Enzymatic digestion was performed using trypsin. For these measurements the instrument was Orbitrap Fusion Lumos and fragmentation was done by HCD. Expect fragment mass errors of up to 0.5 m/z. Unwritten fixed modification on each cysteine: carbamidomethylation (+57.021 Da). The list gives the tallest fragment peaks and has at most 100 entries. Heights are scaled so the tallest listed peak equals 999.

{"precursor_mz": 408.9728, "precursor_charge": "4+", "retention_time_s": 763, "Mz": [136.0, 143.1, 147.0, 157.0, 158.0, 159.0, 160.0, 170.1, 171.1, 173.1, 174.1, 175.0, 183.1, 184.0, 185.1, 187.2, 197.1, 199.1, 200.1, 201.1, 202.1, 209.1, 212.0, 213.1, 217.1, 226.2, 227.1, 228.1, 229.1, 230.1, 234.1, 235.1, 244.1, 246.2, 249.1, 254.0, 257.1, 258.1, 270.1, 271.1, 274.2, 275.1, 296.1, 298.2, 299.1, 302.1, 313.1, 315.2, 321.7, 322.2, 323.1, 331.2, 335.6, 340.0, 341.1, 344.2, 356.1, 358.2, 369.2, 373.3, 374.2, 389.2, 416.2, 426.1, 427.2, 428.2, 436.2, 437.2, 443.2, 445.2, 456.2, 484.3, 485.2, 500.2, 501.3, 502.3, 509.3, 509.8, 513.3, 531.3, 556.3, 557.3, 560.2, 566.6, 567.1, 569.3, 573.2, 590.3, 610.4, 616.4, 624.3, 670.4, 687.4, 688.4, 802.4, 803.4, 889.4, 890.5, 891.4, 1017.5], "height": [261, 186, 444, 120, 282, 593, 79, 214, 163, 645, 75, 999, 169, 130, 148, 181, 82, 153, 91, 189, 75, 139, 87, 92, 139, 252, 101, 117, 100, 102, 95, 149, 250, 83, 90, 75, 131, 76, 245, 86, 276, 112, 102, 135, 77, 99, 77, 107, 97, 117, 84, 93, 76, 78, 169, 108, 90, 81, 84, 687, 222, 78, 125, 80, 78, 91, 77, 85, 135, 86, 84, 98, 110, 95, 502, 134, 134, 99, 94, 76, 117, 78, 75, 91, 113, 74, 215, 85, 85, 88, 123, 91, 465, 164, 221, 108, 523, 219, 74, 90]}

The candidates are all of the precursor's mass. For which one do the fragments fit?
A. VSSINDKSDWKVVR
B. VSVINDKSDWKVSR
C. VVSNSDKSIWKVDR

Answer: A, VSSINDKSDWKVVR. Matched b and y ions per candidate: 18 for A, 7 for B and 7 for C.

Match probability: 0.99
Peak labels:
y1 175.0
y3 373.3
y4 501.3
y5 687.4
y6 802.4
y7 889.4
y7^2 445.2
y8 1017.5
y8^2 509.3
y8^3 340.0
y1-H2O 157.0
y5-NH3 670.4
y7-H2O^2 436.2
b4-H2O 369.2
b2 or y3^2 187.2
y2-NH3 or b3-NH3 257.1
y2 or b3 274.2
b8^2 or y10^3 416.2
b5-NH3 or y4-NH3 484.3
y9^2 or b10^2 567.1
imm. W 159.0
y3+i 374.2
y4+i 502.3
y5+i 688.4
y6+i 803.4
y7+i 890.5